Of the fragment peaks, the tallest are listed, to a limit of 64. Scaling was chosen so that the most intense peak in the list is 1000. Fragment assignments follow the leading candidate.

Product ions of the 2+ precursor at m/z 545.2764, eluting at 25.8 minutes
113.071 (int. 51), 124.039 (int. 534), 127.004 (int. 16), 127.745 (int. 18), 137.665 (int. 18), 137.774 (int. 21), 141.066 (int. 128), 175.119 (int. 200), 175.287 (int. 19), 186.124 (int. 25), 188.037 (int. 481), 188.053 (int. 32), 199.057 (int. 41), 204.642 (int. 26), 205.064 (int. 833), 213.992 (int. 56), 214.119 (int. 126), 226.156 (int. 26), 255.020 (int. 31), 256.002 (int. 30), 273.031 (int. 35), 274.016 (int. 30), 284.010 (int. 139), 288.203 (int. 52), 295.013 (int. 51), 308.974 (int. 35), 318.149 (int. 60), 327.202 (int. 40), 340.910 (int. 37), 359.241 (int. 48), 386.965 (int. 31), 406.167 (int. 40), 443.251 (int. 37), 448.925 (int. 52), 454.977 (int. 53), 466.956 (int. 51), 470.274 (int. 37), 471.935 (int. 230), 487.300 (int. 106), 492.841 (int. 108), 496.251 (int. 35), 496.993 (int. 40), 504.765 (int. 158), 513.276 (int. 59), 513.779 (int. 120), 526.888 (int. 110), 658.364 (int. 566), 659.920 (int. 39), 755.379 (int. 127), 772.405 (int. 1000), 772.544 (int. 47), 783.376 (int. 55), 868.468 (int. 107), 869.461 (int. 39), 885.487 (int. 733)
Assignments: 141.066 [b2-CH4SO+]; 175.119 [y1+]; 205.064 [b2+]; 288.203 [y2+]; 318.149 [b3+]; 359.241 [y3+]; 443.251 [y8++]; 470.274 [y4-NH3+]; 487.300 [y4+]; 513.276 [p-CH4SO++]; 658.364 [y6+]; 755.379 [y7-NH3+]; 772.405 [y7+]; 868.468 [y8-NH3+]; 885.487 [y8+]
Proposed peptide: GM(ox)INGNQAIR
ID confidence: very high
Modifications: oxidation on M2
Molecular formula: C43H76N16O15S
Calculated monoisotopic mass: 1088.5397 Da
Precursor error: -1.3 ppm
Source protein: Bcl-2-like protein 15 (BCL2L15, Q5TBC7)
Protein positions: 140-149
Observed mass: 1088.538 Da

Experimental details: This sample is of Homo sapiens origin. The technique used to fragment the peptides was HCD.